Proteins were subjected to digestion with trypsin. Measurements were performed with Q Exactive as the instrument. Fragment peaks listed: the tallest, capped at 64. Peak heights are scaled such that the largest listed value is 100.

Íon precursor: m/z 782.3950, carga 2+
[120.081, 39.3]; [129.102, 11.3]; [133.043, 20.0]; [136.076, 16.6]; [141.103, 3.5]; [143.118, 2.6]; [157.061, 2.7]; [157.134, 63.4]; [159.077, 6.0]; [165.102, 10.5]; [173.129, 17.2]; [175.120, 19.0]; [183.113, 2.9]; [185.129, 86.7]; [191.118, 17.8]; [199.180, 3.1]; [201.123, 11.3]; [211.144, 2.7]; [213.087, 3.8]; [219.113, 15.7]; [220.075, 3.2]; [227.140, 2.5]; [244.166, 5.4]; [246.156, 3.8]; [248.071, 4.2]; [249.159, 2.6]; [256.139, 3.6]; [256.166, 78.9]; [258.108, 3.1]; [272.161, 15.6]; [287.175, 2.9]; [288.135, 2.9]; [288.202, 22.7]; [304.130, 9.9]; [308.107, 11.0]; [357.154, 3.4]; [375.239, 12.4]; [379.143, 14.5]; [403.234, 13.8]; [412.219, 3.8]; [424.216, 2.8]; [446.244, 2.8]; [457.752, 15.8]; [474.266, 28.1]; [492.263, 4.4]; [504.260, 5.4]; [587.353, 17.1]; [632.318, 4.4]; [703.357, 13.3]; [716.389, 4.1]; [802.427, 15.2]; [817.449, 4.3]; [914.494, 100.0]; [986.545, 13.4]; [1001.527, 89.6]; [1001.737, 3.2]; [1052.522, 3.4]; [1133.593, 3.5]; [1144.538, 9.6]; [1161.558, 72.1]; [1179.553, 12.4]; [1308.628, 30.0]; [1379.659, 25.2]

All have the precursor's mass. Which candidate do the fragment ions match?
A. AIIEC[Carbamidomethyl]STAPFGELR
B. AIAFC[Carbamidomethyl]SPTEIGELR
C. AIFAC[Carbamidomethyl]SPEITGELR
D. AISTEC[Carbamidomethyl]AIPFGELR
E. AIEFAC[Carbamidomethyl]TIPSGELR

Candidate B.

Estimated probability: 99%
Explained peaks: y1 175.12 | y2 288.20 | y4 474.27 | y5 587.35 | y6 716.39 | y7 817.45 | y8 914.49 | y8^2 457.75 | y9 1001.53 | y10 1161.56 | y11 1308.63 | y12 1379.66 | b2 185.13 | b3 256.17 | b4 403.23 | y9-H2O^2 492.26 | y10-NH3 1144.54 | a2 157.13 | a4 375.24 | int AF-CO 191.12 | int AF 219.11 | int C[Carbamidomethyl]S-CO 220.08 | int C[Carbamidomethyl]S 248.07 | int FC[Carbamidomethyl] 308.11 | int AFC[Carbamidomethyl] 379.14 | imm F 120.08 | imm C(cam) 133.04